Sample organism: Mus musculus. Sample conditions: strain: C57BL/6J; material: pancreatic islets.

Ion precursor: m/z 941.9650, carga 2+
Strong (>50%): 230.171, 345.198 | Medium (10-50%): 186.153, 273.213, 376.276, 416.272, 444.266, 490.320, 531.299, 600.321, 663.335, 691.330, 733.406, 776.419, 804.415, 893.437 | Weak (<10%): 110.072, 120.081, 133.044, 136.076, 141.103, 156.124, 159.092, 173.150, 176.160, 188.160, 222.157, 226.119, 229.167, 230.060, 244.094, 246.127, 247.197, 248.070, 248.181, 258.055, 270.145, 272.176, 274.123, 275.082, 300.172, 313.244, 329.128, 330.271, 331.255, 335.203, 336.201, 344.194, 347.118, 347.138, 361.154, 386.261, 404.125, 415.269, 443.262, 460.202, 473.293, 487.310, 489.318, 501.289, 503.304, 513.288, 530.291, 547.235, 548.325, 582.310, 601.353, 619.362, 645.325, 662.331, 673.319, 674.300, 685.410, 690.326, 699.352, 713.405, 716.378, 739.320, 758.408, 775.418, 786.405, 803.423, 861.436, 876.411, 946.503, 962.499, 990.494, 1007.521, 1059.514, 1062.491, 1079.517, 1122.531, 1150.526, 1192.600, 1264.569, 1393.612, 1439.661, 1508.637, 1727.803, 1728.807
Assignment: [+229.1629]-N[+0.9840]VSC[+57.0215]LWC[+57.0215]NENK[+229.1629] (0.99)
Modified residues: a TMT 6/10/11-plex tag on the N-terminus, deamidation on N1, carbamidomethylation on C4, carbamidomethylation on C7 and a TMT 6/10/11-plex tag on K11 | Elemental formula: C74[13C]8H129N19[15N]2O25S2 | Mass error: +1.9 ppm | Source protein: Pituitary tumor-transforming gene 1 protein-interacting protein (Pttg1ip, Q8R143) | Protein's organism: Mus musculus | Observed mass: 1881.915 Da | Stretches of unproven order: none
Fragment ions: 133.04 imm C(cam) | 159.09 imm W | 230.06 internal SC[+57.0215]-H2O | 230.17 cleaved tag | 244.09 internal NE | 246.13 internal C[+57.0215]L-CO | 248.07 internal SC[+57.0215] | 272.18 internal LW-CO | 274.12 internal C[+57.0215]L | 275.08 internal C[+57.0215]N | 300.17 internal LW | 329.13 internal VSC[+57.0215]-H2O | 345.20 b_1 | 347.12 internal WC[+57.0215] | 347.14 internal VSC[+57.0215] | 361.15 internal SC[+57.0215]L | 376.28 y_1 | 404.13 internal C[+57.0215]NE | 416.27 a_2 | 444.27 b_2 | 460.20 internal C[+57.0215]LW | 473.29 y_2-NH3 | 490.32 y_2 | 503.30 a_3 | 513.29 b_3-H2O | 531.30 b_3 | 547.24 internal SC[+57.0215]LW | 601.35 y_3-H2O | 619.36 y_3 | 663.34 a_4 | 673.32 b_4-H2O | 674.30 b_4-NH3 | 691.33 b_4 | 716.38 y_4-NH3 | 733.41 y_4 | 776.42 a_5 | 786.41 b_5-H2O | 804.42 b_5 | 876.41 y_5-NH3 | 893.44 y_5 | 962.50 a_6 | 990.49 b_6 | 1062.49 y_6-NH3 | 1079.52 y_6 | 1122.53 a_7 | 1150.53 b_7 | 1192.60 y_7 | 1264.57 b_8 | 1393.61 b_9 | 1439.66 y_9